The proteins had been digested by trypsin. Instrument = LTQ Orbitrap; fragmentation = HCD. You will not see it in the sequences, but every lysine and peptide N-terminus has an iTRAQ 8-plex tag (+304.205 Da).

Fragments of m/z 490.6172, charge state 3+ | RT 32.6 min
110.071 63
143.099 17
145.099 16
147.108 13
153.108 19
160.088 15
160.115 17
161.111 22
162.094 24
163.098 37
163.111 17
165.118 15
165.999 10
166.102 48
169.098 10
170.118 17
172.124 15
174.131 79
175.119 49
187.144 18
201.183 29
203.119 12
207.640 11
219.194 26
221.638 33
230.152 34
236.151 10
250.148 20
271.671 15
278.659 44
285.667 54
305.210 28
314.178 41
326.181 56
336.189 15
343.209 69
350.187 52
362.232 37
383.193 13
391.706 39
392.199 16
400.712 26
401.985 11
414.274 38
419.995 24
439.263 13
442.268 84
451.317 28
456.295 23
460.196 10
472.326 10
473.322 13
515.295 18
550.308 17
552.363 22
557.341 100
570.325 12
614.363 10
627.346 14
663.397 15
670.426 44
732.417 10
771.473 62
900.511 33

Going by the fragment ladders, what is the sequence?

The 3+ precursor at m/z 490.6172 corresponds to a neutral mass of 1468.830 Da.

y ladder from the C-terminus, baseline water + proton = 19.018:
y1 175.119: +156.101 = R
y3 343.209: +168.090 = a gap that may be A + P (this step gives no order)
y4 456.295: +113.086 = L/I
y5 557.341: +101.046 = T
y6 670.426: +113.085 = L/I
y7 771.473: +101.047 = T
y8 900.511: +129.038 = tentatively E
MH+ minus the last y ion: 569.33 = a gap that may be H + Q, after taking off the terminal +304.21 (this step gives no order)

Reading the b ions from the N-terminus, with a proton (1.007) as the start:
b1 442.268: +441.261 = H with the terminal +304.21
b2 570.325: +128.057 = Q

Together the steps give HQ[129.038 Da]TLTL[168.090 Da]R, with each open stretch written as its mass. Read L as L or I.

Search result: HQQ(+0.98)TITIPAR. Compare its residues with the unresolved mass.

Q(+0.98) weighs 129.043, for the gap of 129.038.
PA weighs 168.090, for the gap of 168.090.
The peptide's calculated mass is 1468.830 Da.

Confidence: 99%
Interpreted peaks: 175.119 is y1; 343.209 is y3; 456.295 is y4; 557.341 is y5; 670.426 is y6; 771.473 is y7; 900.511 is y8; 442.268 is b1; 221.638 is b1++; 570.325 is b2; 285.667 is b2++; 350.187 is b3++; 400.712 is b4++; 326.181 is y3-NH3; 439.263 is y4-NH3; 391.706 is b4-H2O++; 392.199 is b4-NH3++; 414.274 is a1; 169.098 is internal PA; 110.071 is imm(H); 305.210 is cleaved tag